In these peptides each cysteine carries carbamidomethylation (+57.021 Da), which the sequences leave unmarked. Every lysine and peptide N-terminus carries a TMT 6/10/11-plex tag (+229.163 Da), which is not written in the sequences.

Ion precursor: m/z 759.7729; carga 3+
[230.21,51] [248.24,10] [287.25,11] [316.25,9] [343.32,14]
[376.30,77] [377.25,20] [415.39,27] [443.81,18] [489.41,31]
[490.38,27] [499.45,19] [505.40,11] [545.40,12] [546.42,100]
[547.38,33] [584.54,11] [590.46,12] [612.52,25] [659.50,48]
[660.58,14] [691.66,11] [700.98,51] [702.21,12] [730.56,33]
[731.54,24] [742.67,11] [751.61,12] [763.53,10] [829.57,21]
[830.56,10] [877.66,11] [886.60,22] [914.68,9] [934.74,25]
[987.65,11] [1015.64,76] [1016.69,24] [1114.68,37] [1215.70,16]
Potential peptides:
* FLGPNAGEVTQGFALGIK | 99%
PTMs: only the fixed ones
Formula: C100[13C]8H171N23[15N]2O28
Precursor error: +1.5 ppm
Explained intensity: 65%
Backbone bonds with an ion: 12 of 17
Protein: Thioredoxin reductase 2, mitochondrial (TXNRD2, Q9NNW7)
Position in protein: 465-482
Observed mass: 2276.297 Da
Order taken from the database: F1-A6
What each peak is:
[230.21,51](n/a) [248.24,10](n/a) [287.25,11](n/a) [316.25,9](n/a) [343.32,14](n/a)
[376.30,77](y1) [377.25,20](n/a) [415.39,27](b6(2+)) [443.81,18](b7(2+)) [489.41,31](y2)
[490.38,27](n/a) [499.45,19](n/a) [505.40,11](n/a) [545.40,12](n/a) [546.42,100](y3)
[547.38,33](n/a) [584.54,11](n/a) [590.46,12](n/a) [612.52,25](n/a) [659.50,48](y4)
[660.58,14](y4 iso1) [691.66,11](n/a) [700.98,51](b12(2+)) [702.21,12](n/a) [730.56,33](y5)
[731.54,24](n/a) [742.67,11](n/a) [751.61,12](y13-H2O(2+)) [763.53,10](n/a) [829.57,21](b6)
[830.56,10](b6 iso1) [877.66,11](y6) [886.60,22](b7) [914.68,9](n/a) [934.74,25](y7)
[987.65,11](n/a) [1015.64,76](b8) [1016.69,24](b8 iso1) [1114.68,37](b9) [1215.70,16](b10)

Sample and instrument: The sample is from Homo sapiens. Proteins were digested with trypsin. Instrument and fragmentation method: Orbitrap Fusion, HCD. Fragment masses are of low resolution, good to about 0.5 m/z.